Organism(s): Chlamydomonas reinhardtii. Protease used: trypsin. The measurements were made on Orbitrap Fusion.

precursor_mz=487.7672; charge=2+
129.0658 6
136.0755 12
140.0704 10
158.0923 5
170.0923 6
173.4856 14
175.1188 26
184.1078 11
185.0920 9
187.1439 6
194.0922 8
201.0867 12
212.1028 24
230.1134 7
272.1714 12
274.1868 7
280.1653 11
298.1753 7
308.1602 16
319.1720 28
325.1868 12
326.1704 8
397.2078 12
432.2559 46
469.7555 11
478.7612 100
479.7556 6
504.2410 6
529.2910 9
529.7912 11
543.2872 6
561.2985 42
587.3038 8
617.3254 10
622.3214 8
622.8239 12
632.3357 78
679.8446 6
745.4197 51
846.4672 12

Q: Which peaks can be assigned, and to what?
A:
- y1 +R, 175.12
- y3 +GS, 319.17
- y4 +L, 432.26
- y5 +E, 561.30
- y6 +A, 632.34
- y7 +I, 745.42
- y8 +T, 846.47
- b2 +QT, 230.11
- y1-NH3, 158.09
- y6-NH3 2+, 308.16
- b2-H2O, 212.10
- b3-H2O, 325.19
- b3-NH3, 326.17
- b4-NH3, 397.21
- precursor-H2O 2+, 478.76
- int AE, 201.09

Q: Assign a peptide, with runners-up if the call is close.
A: QTIAELGSR
Match confidence: very strong

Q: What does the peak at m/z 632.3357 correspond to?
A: m/z 632.3357 is labelled y6, which refers to the last 6 residues (AELGSR), charge 1+.

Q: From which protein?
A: Translation initiation factor eIF2B subunit alpha (CHLRE_16g687518v5, A0A2K3CW67), residues 142 to 150.

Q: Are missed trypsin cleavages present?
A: It has none.

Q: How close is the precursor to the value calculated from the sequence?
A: The calculated m/z equals 487.7669; accordingly, the error equals +0.6 ppm.